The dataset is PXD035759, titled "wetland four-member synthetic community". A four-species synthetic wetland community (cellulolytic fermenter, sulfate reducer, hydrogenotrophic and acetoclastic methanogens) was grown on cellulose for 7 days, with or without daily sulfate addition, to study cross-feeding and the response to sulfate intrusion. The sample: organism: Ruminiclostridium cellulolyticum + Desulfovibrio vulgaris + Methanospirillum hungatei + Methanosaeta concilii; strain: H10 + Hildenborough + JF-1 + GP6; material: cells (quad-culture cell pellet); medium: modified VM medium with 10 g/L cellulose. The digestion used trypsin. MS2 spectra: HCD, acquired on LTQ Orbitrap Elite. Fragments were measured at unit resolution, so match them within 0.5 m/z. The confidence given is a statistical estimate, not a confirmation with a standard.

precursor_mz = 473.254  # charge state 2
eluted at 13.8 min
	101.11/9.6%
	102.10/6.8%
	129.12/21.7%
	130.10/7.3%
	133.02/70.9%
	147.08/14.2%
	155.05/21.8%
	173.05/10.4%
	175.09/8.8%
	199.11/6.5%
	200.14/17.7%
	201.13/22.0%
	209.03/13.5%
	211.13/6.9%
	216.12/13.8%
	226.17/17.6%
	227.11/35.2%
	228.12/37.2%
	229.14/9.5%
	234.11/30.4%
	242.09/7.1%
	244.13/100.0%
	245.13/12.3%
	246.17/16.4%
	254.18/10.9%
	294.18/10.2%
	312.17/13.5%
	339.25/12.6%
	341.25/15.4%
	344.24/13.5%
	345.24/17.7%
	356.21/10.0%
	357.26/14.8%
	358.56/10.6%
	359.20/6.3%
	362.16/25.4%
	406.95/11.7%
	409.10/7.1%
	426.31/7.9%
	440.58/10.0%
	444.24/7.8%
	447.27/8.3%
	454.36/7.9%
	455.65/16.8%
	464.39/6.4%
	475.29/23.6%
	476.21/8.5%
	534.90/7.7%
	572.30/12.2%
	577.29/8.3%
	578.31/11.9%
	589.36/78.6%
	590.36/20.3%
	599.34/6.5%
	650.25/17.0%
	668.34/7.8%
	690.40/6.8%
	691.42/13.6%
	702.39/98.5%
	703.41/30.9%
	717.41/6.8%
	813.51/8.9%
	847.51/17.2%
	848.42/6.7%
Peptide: DQINLQSK (prob. 0.99)
Mods: none
Molecular formula: C39H68N12O15
Calculated mass: 944.4927 Da
Matched intensity: 49%
Bonds covered: 6 of 7
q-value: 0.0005
Protein match: Transcription termination factor Rho (rho, B8I1N0)
Protein positions: 2-9
Neutral mass: 944.493 Da
Assigned peaks: 147.08 [y_1]; 234.11 [y_2]; 362.16 [y_3]; 475.29 [y_4]; 589.36 [y_5]; 702.39 [y_6]; 244.13 [b_2]; 357.26 [b_3]; 129.12 [y_1-H2O]; 572.30 [y_5-NH3]; 226.17 [b_2-H2O]; 227.11 [b_2-NH3]; 339.25 [b_3-H2O]; 216.12 [a_2 or y_2-H2O]; 464.39 [prec-H2O++]; 476.21 [y_4 iso1]; 590.36 [y_5 iso1]; 703.41 [y_6 iso1]